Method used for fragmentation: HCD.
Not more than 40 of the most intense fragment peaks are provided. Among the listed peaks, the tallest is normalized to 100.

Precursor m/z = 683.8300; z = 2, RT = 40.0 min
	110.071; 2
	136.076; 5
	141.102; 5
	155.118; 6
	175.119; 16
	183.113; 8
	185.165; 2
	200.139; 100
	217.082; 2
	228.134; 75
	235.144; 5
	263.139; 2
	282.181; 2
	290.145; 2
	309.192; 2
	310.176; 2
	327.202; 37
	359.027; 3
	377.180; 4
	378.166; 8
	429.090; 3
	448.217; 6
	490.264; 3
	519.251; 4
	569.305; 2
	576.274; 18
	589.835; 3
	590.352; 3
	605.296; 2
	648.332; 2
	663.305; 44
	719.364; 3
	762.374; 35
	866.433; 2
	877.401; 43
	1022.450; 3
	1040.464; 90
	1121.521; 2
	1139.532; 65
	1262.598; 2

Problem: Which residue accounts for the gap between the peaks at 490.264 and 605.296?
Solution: Observed difference: 115.032. Matching residue: aspartate (D). Residue mass: 115.027.

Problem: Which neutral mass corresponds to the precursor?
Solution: From (m/z − 1.00728) × 2 we get 1365.645 Da.

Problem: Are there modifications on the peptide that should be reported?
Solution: Modifications to report: none.

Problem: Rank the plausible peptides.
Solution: NIVYDVSGAASDR
Conf.: confident

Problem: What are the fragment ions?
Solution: 136.08 -> imm(Y); 175.12 -> y1; 200.14 -> a2; 228.13 -> b2; 235.14 -> VY-28 internal; 263.14 -> VY internal; 290.15 -> y2; 309.19 -> b3-18; 310.18 -> b3-17; 327.20 -> b3; 377.18 -> y3; 378.17 -> VYD internal; 448.22 -> y4; 490.26 -> b4; 519.25 -> y5; 576.27 -> y6; 605.30 -> b5; 663.31 -> y7; 762.37 -> y8; 877.40 -> y9; 1022.45 -> y10-18; 1040.46 -> y10; 1121.52 -> y11-18; 1139.53 -> y11